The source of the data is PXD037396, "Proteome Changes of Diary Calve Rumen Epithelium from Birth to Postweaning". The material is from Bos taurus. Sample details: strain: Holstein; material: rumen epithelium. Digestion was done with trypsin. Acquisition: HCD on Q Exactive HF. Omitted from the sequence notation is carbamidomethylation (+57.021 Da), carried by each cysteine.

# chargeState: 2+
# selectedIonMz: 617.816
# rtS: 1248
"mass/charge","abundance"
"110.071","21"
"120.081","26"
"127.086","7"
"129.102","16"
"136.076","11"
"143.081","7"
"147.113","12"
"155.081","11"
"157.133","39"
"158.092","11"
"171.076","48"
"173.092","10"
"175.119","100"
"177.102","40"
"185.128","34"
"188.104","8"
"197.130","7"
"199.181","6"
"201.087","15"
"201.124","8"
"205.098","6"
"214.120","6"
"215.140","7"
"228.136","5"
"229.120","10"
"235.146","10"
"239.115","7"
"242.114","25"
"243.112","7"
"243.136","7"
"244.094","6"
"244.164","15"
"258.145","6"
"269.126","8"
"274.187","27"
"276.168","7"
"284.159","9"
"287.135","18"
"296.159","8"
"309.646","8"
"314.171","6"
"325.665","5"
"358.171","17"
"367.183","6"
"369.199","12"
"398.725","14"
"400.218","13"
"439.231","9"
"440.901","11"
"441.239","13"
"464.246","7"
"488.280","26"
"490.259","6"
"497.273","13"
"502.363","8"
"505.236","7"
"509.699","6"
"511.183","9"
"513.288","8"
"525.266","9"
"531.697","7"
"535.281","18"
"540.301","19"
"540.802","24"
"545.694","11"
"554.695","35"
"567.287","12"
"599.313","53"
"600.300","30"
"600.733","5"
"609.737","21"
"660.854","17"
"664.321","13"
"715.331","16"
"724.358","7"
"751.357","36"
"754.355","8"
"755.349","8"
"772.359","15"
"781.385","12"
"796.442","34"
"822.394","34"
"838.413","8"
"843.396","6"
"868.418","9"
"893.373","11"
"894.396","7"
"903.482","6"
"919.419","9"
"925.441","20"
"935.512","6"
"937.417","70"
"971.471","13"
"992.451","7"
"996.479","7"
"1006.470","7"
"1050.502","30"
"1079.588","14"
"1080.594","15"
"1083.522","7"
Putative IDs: {"ALIDASEASTTR": "99%"}
Taxon: Bos taurus | Neutral mass: 1233.617 Da | Residues the ladder does not order: A1-L2, S9-T10
What each peak is: 157.133 = a2, 158.092 = y1-NH3, 175.119 = y1, 185.128 = b2, 276.168 = y2, 464.246 = y4, 535.281 = y5, 664.321 = y6, 751.357 = y7, 822.394 = y8, 919.419 = y9-H2O, 937.417 = y9, 1050.502 = y10
Looks chimeric with: HTSLQTTSAGSGSFTDVR (3+, m/z 617.96): 239.115 = b2, 274.187 = y2, 439.231 = b4, 490.259 = y4, 567.287 = b5, 724.358 = y6, 781.385 = y7, 868.418 = y8, 925.441 = y9, 996.479 = y10